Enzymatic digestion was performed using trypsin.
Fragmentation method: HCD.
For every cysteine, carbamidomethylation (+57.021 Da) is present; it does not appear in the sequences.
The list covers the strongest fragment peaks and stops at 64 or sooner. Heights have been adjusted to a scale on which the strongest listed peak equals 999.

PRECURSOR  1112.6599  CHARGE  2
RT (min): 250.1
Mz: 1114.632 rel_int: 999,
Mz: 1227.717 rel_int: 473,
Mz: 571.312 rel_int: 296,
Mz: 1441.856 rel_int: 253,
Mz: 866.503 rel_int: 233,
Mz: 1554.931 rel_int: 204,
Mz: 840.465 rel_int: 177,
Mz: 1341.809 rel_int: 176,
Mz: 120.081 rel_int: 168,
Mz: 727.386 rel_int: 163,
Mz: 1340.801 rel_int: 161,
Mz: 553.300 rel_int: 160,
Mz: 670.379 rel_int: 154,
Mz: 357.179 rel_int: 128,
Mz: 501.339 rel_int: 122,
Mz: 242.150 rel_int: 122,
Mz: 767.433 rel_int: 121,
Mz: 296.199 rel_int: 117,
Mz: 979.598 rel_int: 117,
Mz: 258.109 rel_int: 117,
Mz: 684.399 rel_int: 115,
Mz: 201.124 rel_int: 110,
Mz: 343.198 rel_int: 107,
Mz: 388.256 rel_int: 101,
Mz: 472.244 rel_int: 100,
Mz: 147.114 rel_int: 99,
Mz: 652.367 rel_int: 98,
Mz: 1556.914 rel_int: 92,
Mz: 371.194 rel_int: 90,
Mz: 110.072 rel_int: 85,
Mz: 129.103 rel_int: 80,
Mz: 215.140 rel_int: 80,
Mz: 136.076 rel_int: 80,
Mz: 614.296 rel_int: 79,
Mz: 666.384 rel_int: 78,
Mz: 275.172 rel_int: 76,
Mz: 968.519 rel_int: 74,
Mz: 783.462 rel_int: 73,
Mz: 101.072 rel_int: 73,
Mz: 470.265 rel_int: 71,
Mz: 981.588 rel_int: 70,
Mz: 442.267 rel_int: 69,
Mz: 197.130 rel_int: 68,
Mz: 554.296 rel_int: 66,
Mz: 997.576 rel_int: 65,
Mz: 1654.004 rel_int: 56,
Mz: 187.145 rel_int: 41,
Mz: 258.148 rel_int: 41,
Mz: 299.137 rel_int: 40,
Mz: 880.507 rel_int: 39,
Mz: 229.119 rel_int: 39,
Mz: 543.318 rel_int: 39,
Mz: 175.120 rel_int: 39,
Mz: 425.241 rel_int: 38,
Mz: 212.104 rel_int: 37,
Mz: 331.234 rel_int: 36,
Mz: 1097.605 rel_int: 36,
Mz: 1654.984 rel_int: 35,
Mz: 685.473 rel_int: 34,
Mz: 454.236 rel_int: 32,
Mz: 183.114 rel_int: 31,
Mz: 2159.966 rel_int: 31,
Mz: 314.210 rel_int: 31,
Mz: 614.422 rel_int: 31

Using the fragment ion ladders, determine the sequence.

Neutral precursor mass: 2223.305 Da, from m/z 1112.6599 at charge 2+.

Reading from the C-terminal end, the y series starts at water plus a proton (19.018):
y1 147.114: +128.096 = K
y2 275.172: +128.058 = Q
y3 388.256: +113.084 = L/I
y4 501.339: +113.083 = L/I
y5 614.422: +113.083 = L/I
y ion 1114.632: +500.210 = an open gap
y ion 1227.717: +113.085 = L/I
y ion 1340.801: +113.084 = L/I
y ion 1441.856: +101.055 = T
y ion 1554.931: +113.075 = L/I
y ion 1654.004: +99.073 = V
Final y -> MH+: 570.31 = an open gap

b-ion series, N-terminus onward, starting at 1.007 (a proton):
b2 201.124: +200.117 = a gap consistent with L/I + S, or T + V
b3 314.210: +113.086 = L/I
b4 442.267: +128.057 = Q
b5 571.312: +129.045 = E
b6 670.379: +99.067 = V
b7 783.462: +113.083 = L/I

These steps get as far as <gap 200.117>LQEVLTLL<gap 500.210>LLLQK, leaving the gaps open. Each L may be isoleucine.

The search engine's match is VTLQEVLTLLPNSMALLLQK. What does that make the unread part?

Gap 200.117 -> VT (200.116)
Gap 500.210 -> PNSMA (500.205)
The whole peptide comes to 2223.291 Da, against 2223.305 measured.

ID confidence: very strong
Peak assignments: y1 147.114 | y2 275.172 | y3 388.256 | y4 501.339 | y5 614.422 | y10 1114.632 | y11 1227.717 | y12 1340.801 | y13 1441.856 | y14 1554.931 | y15 1654.004 | b2 201.124 | b3 314.210 | b4 442.267 | b5 571.312 | b6 670.379 | b7 783.462 | y1-H2O 129.103 | y2-NH3 258.148 | y10-NH3 1097.605 | b2-H2O 183.114 | b3-H2O 296.199 | b4-NH3 425.241 | b5-H2O 553.300 | b6-H2O 652.367 | b8-H2O 866.503 | a5 543.318 | int. TL-CO 187.145 | int. TL-H2O 197.130 | int. PN 212.104 | int. TL 215.140 | int. EV 229.119 | int. LQ 242.150 | int. QE 258.109 | int. PNS 299.137 | int. TLQ 343.198 | int. QEV 357.179 | int. LQE 371.194 | int. LQEV 470.265 | int. TLQE 472.244 | int. PNSMAL 614.296 | imm. Q 101.072 | y12 iso1 1341.809